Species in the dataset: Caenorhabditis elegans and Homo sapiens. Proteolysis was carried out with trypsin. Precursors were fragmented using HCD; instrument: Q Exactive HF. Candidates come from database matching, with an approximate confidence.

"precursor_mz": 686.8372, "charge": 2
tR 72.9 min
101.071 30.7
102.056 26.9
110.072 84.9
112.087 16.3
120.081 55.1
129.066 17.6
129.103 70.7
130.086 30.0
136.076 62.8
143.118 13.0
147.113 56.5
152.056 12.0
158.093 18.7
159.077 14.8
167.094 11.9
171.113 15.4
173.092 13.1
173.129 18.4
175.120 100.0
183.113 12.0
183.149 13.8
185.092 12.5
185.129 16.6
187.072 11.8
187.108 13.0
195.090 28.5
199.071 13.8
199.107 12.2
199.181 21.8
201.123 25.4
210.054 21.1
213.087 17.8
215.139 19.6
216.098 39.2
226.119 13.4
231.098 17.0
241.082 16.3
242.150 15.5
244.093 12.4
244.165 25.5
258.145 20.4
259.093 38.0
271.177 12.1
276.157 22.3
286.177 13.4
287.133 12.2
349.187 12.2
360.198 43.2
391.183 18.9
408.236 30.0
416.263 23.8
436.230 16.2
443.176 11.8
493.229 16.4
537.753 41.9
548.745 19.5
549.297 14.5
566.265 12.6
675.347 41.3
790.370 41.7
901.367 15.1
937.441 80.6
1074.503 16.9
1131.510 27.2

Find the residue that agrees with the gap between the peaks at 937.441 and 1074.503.
For a gap of 137.062, the match is histidine (H), with residue mass 137.059.

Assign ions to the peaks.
{"175.12": "y1", "360.20": "y3", "675.35": "y6", "790.37": "y7", "937.44": "y8", "1074.50": "y9", "537.75": "y9^2", "1131.51": "y10", "566.27": "y10^2", "129.07": "b2", "242.15": "b3", "436.23": "b5", "158.09": "y1-NH3", "101.07": "a2", "408.24": "a5", "110.07": "imm. H", "112.09": "imm. R-NH3", "120.08": "imm. F"}

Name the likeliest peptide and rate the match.
1) GALGHFDSLDANR 0.99

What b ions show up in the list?
b2, b3 and b5.